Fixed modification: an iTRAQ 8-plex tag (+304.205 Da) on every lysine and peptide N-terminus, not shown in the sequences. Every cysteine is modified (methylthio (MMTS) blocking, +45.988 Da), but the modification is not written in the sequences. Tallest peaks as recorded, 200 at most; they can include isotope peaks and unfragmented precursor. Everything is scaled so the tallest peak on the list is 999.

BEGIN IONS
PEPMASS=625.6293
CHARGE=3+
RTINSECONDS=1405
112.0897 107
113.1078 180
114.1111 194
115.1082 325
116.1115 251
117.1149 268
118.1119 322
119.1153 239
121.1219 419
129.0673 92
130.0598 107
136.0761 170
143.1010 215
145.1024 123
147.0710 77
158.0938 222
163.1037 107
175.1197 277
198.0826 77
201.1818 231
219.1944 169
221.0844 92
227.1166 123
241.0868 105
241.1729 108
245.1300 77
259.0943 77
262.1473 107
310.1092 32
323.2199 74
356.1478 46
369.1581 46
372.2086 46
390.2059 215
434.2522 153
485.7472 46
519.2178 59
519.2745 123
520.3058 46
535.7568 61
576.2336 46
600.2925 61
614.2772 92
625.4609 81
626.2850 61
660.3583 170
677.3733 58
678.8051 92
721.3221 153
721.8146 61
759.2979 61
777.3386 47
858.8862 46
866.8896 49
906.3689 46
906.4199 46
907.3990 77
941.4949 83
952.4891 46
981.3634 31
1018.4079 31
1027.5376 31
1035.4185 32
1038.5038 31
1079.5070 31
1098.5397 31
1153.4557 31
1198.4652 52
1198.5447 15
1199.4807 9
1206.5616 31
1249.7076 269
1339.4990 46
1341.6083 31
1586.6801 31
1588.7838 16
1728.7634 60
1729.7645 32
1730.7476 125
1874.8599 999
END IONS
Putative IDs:
1. ESRYEEEEEQSR, probability 99%
Modifications: only the fixed ones | Calculated monoisotopic mass: 1873.8597 Da | Cleavages seen: 10 of 11 | Species: Homo sapiens | Stretches of unproven order: S2-R3
Fragment ions: reporter ion (113.1078), reporter ion (114.1111), reporter ion (115.1082), reporter ion (116.1115), reporter ion (117.1149), reporter ion (118.1119), reporter ion (119.1153), reporter ion (121.1219), imm Y (136.0761), y1-NH3 (158.0938), y1 (175.1197), y2 (262.1473), y3 (390.2059), b1 (434.2522), b7^2 (614.2772), b3-NH3 (660.3583), b3 (677.3733), b8^2 (678.8051), y11^2 (721.3221), y6 (777.3386), y7 (906.3689), y8-NH3 (1018.4079), y8 (1035.4185), b6 (1098.5397), y9 (1198.4652), parent (1874.8599)

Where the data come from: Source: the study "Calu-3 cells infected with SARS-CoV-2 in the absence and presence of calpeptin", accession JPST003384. The sample was sourced from Homo sapiens. Recorded for this sample: strain: Calu-3; material: cells. Proteins were subjected to digestion with trypsin. These spectra were measured on TripleTOF 5600.